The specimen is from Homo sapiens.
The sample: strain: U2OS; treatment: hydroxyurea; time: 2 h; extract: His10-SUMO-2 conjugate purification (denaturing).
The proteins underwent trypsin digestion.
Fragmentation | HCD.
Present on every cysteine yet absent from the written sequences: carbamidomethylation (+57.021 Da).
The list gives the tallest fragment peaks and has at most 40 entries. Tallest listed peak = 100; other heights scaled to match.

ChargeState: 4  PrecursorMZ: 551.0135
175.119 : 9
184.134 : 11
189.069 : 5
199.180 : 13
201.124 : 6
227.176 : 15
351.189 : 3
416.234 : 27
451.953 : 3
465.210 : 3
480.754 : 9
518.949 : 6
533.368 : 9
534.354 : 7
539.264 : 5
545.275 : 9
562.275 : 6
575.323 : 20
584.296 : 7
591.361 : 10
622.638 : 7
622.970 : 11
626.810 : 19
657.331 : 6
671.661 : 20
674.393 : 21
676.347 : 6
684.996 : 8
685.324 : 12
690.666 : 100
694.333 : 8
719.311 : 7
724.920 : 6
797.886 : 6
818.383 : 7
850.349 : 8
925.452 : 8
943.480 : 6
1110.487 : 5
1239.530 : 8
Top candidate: MGFDRENVYEELRQCVR (secure, 99%)
Molecular formula: C92H145N29O30S2
Theoretical neutral mass: 2200.0154 Da
Error: +4.3 ppm
Cleavages seen: 12 of 16
From protein: SWI/SNF-related matrix-associated actin-dependent regulator of chromatin subfamily A member 1 (SMARCA1, P28370)
Residues: 965-981
Species: Homo sapiens
Ions assigned:
175.119: y1
562.275: y4
416.234: y6²⁺
480.754: y7²⁺
545.275: y8²⁺
626.810: y9²⁺
676.347: y10²⁺
797.886: y12²⁺
584.296: y13³⁺
622.638: y14³⁺
671.661: y15³⁺
690.666: y16³⁺
189.069: b2
850.349: b7
943.480: y7-NH3
622.970: y14³⁺ iso1